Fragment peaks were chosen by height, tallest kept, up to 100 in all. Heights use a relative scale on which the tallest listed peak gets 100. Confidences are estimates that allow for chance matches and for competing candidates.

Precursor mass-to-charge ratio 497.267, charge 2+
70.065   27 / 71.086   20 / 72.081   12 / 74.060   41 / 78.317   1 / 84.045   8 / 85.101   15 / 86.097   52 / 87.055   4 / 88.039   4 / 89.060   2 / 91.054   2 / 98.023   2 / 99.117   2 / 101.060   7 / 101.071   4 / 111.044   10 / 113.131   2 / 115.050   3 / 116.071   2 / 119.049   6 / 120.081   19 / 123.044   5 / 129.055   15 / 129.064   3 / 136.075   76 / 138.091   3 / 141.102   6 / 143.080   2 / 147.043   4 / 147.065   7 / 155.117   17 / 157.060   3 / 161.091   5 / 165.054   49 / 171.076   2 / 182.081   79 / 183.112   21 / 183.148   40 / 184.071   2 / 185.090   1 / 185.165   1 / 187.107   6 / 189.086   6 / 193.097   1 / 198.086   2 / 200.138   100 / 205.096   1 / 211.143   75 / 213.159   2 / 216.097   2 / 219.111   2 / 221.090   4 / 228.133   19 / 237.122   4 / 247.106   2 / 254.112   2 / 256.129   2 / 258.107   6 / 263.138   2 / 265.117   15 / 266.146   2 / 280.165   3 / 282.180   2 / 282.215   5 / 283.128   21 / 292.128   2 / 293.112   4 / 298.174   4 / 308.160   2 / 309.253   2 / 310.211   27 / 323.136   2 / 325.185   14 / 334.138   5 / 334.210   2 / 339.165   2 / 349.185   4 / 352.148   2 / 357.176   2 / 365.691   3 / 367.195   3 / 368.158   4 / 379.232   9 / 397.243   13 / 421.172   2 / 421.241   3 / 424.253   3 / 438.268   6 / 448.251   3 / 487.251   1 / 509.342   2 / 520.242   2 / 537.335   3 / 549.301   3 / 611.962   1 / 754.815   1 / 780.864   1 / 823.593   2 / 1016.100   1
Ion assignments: {"182.081": "y1", "283.128": "y2", "228.133": "b2", "325.185": "b3", "438.268": "b4", "537.335": "b5", "265.117": "y2-H2O", "352.148": "y3-H2O", "308.160": "b3-NH3", "421.241": "b4-NH3", "87.055": "a1", "200.138": "a2", "509.342": "a5", "161.091": "ST-CO internal", "171.076": "ST-H2O internal", "183.148": "LP-CO internal", "185.165": "LV-CO internal", "187.107": "VS internal", "189.086": "ST internal", "211.143": "LP internal", "213.159": "LV internal", "310.211": "PLV internal", "397.243": "PLVS internal", "70.065": "immonium P", "72.081": "immonium V", "74.060": "immonium T", "86.097": "immonium L/I", "136.075": "immonium Y"}
Top hit: NLPLVSSTY
How sure: 99%
Elemental formula: C45H72N10O15 | Theoretical neutral mass: 992.5179 Da | Share of listed intensity explained: 65% | Protein: Perilipin-2 (PLIN2, Q99541) | Location: 18-26 | Organism: Homo sapiens | Measured neutral mass: 992.519 Da | Order not fixed by the main ion series: N1-L2

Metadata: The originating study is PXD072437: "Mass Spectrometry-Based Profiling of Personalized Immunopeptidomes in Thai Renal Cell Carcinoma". The origin of the sample is Homo sapiens. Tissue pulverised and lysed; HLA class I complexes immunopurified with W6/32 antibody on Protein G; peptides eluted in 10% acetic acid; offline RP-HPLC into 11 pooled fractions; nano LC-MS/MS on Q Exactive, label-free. Experimental condition: material: kidney tumour tissue; clinical group: renal cell carcinoma; extract: HLA class I immunopeptides (W6/32 immunoprecipitation); fraction: 4. No protease was added before measurement. Acquisition instrument: Q Exactive HF.